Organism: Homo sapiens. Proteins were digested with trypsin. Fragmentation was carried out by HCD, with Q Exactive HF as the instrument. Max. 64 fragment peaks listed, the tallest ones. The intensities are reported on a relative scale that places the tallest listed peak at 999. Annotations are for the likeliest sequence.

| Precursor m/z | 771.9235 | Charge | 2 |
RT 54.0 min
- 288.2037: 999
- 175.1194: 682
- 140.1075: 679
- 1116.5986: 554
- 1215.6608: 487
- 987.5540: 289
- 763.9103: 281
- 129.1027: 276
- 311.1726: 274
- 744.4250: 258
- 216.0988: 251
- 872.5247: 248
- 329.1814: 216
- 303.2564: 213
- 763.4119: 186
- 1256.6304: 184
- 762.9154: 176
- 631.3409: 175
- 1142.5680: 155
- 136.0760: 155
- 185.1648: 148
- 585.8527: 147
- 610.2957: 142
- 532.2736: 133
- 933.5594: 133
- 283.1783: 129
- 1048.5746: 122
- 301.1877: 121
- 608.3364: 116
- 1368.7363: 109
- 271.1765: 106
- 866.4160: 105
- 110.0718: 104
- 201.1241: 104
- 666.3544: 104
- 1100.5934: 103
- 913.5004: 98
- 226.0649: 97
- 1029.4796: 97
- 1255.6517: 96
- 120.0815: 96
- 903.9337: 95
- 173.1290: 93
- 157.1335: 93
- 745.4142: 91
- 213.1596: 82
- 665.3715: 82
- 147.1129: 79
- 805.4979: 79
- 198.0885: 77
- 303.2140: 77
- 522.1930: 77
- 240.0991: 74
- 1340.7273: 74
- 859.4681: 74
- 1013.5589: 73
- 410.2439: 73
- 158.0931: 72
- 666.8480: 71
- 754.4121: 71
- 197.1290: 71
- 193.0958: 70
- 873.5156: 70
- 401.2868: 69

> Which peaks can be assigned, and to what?
y1 = 175.1194, y2 = 288.2037, y3 = 401.2868, y7 = 805.4979, y8 = 933.5594, y9 = 1048.5746, b2 = 240.0991, b5 = 610.2957, b8 = 866.4160, b9 = 1029.4796, b10 = 1142.5680, b11 = 1255.6517, b12 = 1368.7363, y1-NH3 = 158.0931, y2-NH3 = 271.1765, a3 = 311.1726, p-H2O++ = 762.9154, p-NH3++ = 763.4119, Imm-Y = 136.0760, p-NH3++ M+1 = 763.9103

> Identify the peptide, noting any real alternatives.
1. (-17.03)-QQVRDQGAYLILR | 99%

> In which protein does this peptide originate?
Protein HGH1 homolog (HGH1, Q9BTY7), residues 304 to 316.

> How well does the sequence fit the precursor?
The expected m/z is 771.9230, making the error +0.7 ppm.

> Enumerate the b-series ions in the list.
b2, b5, b8, b9, b10, b11 and b12.